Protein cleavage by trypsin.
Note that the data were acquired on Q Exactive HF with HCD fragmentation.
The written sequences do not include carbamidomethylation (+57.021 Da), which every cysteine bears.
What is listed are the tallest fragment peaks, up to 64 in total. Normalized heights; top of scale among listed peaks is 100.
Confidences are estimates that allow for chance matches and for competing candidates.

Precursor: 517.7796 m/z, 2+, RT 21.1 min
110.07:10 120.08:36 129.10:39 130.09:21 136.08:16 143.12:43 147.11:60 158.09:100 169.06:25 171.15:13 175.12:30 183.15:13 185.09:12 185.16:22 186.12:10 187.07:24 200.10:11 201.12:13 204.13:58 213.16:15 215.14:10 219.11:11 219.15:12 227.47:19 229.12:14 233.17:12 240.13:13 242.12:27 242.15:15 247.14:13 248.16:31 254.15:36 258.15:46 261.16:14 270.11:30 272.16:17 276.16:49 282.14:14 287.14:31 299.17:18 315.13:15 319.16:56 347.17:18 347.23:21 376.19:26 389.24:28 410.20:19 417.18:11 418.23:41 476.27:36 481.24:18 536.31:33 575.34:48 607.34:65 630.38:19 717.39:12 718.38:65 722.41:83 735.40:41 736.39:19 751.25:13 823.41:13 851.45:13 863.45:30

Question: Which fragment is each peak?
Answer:
m/z 147.11: y1
m/z 276.16: y2
m/z 389.24: y3
m/z 536.31: y4
m/z 607.34: y5
m/z 735.40: y6
m/z 187.07: b2
m/z 129.10: y1-18
m/z 130.09: y1-17
m/z 258.15: y2-18
m/z 717.39: y6-18
m/z 718.38: y6-17
m/z 169.06: b2-18
m/z 282.14: b3-18
m/z 410.20: b4-18
m/z 481.24: b5-18
m/z 272.16: a3
m/z 299.17: int(GIQ)
m/z 347.17: int(QAF)
m/z 120.08: imm F

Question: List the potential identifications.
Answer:
1. EGIQAFIEK [very strong]